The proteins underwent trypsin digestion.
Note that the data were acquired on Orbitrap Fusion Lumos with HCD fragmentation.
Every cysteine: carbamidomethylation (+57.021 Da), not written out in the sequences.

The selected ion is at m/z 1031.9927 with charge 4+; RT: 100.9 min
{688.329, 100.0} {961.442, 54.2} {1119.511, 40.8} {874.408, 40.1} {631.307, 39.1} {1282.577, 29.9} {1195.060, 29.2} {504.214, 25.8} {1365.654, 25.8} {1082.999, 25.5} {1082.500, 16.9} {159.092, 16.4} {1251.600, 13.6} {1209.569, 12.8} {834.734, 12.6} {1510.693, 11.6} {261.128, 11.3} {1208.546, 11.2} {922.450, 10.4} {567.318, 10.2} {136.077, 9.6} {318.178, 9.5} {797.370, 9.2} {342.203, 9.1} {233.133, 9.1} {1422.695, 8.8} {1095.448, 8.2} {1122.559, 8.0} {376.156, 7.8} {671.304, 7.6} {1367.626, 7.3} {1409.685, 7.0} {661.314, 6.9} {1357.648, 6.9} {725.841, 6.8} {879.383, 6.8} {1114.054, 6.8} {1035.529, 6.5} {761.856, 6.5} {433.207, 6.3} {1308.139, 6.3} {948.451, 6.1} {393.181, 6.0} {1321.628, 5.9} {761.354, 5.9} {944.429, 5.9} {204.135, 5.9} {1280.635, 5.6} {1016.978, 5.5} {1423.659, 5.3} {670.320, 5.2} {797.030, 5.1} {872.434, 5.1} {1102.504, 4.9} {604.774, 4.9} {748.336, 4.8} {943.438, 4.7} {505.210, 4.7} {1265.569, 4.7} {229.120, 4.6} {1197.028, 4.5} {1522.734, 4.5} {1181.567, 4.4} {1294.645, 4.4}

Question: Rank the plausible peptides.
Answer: M(ox)LDQPFMTDIIEASSISHMPQLIDIYSASWGPTDNGK
ID confidence: near certain, 99%

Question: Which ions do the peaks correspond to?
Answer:
y2: 204.135
y3: 318.178
y4: 433.207
y6: 631.307
y7: 688.329
y8: 874.408
y9: 961.442
y11: 1119.511
y12: 1282.577
y14: 1510.693
b2: 261.128
b3: 376.156
b4: 504.214
b6: 748.336
b7: 879.383
b9: 1095.448
b10: 1208.546
b11: 1321.628
b18^2+: 1016.978
b19^2+: 1082.500
b21^2+: 1195.060
b22^2+: 1251.600
b23^2+: 1308.139
b24^2+: 1365.654
y7-18: 670.320
y7-17: 671.304
y9-18: 943.438
a2: 233.133
int LD: 229.120
int DII: 342.203
int PQLID: 567.318
immonium Y: 136.077
immonium W: 159.092
b19^2+ M+1: 1082.999

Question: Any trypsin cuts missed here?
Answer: There are none.

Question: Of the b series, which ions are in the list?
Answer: b2, b3, b4, b6, b7, b9, b10, b11, b18, b19, b21, b22, b23 and b24.

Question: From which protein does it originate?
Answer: Neuroendocrine convertase 2 (Pcsk2, P21661), residues 239 to 275.